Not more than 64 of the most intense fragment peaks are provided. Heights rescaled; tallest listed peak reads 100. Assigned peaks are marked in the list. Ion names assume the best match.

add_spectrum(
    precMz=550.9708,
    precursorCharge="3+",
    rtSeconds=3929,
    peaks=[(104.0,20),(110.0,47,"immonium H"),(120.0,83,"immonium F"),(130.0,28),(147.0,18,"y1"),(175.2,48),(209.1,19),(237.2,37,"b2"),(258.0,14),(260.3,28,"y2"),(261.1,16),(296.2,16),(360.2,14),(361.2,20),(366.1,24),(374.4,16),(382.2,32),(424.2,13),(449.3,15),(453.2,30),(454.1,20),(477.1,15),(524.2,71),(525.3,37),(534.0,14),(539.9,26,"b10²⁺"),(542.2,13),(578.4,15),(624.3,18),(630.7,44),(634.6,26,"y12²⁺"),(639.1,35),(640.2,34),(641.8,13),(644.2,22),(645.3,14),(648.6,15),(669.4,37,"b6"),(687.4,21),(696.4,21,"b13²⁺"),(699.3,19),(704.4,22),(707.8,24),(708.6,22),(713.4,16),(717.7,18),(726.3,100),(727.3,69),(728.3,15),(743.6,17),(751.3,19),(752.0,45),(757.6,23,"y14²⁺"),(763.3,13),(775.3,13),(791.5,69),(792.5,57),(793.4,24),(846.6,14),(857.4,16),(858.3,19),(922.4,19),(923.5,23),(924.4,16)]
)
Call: HVFIGDHSGQVTILK [99%]
Chemical formula: C75H119N21O21
Theoretical neutral mass: 1649.8889 Da
Mass error: +1.0 ppm
Intensity explained: 20%
Bonds covered: 7 of 14
Organism: Homo sapiens
Measured neutral mass: 1649.891 Da

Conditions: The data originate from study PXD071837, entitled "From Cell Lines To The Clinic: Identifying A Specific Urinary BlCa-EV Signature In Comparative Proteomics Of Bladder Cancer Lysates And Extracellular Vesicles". Organism(s): Homo sapiens. The protease here was trypsin. Mass spectrometer: Orbitrap Eclipse. Fragmentation method: HCD. Fragment m/z values are accurate only to about 0.5.